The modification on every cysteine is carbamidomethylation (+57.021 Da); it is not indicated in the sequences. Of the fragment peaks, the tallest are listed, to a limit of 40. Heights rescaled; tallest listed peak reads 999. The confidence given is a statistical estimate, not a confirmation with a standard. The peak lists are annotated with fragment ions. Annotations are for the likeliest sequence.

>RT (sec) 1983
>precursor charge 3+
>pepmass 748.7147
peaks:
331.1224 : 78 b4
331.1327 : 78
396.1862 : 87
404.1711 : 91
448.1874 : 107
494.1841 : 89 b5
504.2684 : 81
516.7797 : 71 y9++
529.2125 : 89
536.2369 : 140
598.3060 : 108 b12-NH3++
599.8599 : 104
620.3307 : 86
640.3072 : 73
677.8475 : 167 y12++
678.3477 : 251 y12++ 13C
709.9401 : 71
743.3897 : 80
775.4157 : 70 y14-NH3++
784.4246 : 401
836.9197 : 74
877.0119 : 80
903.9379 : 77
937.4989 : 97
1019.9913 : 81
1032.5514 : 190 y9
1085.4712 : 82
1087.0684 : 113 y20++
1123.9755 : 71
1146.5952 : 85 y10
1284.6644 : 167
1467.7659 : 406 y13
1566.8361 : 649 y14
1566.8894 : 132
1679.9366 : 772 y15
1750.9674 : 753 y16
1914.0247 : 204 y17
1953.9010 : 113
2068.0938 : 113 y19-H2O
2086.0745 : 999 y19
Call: ASGDYAIVIAHNPDSDTTRIK (confident, 99%)
Matched intensity: 68%
Bond coverage: 10 of 20
Protein's organism: Arabidopsis thaliana

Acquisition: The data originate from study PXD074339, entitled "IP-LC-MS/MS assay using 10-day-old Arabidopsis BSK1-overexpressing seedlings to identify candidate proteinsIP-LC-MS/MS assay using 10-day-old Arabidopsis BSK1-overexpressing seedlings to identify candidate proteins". Organism(s): Arabidopsis thaliana. The sample: material: seedlings; time: 10 days; extract: anti-GFP immunoprecipitation. The peptides result from digestion with trypsin. MS/MS on timsTOF Pro, fragmentation by CID.